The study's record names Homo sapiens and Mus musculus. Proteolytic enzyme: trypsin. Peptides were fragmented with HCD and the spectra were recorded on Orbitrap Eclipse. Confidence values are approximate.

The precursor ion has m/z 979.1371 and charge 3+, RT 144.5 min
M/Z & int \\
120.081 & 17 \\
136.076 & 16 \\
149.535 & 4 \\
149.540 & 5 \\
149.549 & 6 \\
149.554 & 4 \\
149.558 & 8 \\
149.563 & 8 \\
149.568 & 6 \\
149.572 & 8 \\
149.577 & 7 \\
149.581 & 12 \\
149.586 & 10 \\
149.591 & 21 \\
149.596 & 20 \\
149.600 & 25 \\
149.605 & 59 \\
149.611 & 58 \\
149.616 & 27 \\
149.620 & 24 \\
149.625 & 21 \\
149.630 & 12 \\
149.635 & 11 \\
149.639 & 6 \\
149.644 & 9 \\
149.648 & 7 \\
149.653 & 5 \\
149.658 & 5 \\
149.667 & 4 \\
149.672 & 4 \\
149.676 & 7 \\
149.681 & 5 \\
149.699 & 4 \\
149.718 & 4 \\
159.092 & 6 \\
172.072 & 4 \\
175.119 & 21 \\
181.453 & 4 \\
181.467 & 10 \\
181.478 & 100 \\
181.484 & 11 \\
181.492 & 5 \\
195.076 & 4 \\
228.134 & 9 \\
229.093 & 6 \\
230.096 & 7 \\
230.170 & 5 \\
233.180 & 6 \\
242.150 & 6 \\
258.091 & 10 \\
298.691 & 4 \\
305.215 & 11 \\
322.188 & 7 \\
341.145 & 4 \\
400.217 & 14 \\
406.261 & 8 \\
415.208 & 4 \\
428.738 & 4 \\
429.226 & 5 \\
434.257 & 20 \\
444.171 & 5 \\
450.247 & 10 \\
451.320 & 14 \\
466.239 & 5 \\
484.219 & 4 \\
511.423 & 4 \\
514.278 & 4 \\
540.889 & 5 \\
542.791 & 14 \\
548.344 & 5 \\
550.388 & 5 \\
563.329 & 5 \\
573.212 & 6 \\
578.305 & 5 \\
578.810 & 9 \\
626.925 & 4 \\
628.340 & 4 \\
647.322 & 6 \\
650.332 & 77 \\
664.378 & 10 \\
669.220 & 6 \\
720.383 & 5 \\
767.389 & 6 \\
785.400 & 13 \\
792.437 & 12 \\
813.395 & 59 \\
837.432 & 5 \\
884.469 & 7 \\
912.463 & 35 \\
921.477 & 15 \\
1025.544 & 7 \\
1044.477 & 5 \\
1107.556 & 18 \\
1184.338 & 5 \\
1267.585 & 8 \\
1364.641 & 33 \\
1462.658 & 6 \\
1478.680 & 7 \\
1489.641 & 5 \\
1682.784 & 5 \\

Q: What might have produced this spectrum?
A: [TMTpro]-ETDYVLNNGFNPC[Carbamidomethyl]WEQTLQFR
Certainty: very high
Competing matches: nothing close

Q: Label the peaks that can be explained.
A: 120.081 [imm F]; 136.076 [imm Y]; 159.092 [imm W]; 175.119 [y1]; 305.215 [cleaved tag]; 322.188 [y2]; 406.261 [a1]; 434.257 [b1]; 444.171 [PC[Carbamidomethyl]W internal]; 450.247 [y3]; 563.329 [y4]; 573.212 [PC[Carbamidomethyl]WE internal]; 650.332 [b3]; 664.378 [y5]; 785.400 [a4]; 792.437 [y6]; 813.395 [b4]; 884.469 [a5]; 912.463 [b5]; 921.477 [y7]; 1025.544 [b6]; 1107.556 [y8]; 1267.585 [y9]; 1364.641 [y10]; 1478.680 [y11]; 1682.784 [y13]

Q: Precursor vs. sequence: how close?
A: Compared with the calculated m/z (979.1383), the error amounts to -1.2 ppm.

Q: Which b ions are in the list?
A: b1, b3, b4, b5 and b6.

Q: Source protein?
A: 1-phosphatidylinositol 4,5-bisphosphate phosphodiesterase delta-3 (Plcd3, Q8K2J0, Mus musculus), residues 699 to 719.